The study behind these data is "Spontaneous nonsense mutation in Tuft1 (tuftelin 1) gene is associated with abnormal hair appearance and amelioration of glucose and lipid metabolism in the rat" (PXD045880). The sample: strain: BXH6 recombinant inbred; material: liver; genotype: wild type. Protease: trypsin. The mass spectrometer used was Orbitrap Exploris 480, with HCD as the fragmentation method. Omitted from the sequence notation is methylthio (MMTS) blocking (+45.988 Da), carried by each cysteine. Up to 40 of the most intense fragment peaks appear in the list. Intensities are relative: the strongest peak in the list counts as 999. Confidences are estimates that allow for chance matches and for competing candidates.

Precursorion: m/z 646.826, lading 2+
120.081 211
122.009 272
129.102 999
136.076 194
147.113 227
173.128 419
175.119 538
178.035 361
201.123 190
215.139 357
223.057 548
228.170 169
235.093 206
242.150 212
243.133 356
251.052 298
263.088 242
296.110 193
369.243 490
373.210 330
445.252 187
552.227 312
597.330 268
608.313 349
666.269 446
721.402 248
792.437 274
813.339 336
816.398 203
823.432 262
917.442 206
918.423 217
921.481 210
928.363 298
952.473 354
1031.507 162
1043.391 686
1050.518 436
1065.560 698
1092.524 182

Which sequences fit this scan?
LEEEALYAAQR
ID confidence: high
Competing matches: none

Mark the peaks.
175.119: y1; 445.252: y4; 608.313: y5; 721.402: y6; 792.437: y7; 921.481: y8; 1050.518: y9; 243.133: b2; 215.139: a2; 136.076: immonium Y
Probable second peptide in the scan: CTDDFNGAQCK (2+, m/z 647.22): 147.113: y1; 251.052: b2; 296.110: y2; 552.227: y5; 666.269: y6; 813.339: y7; 928.363: y8; 1043.391: y9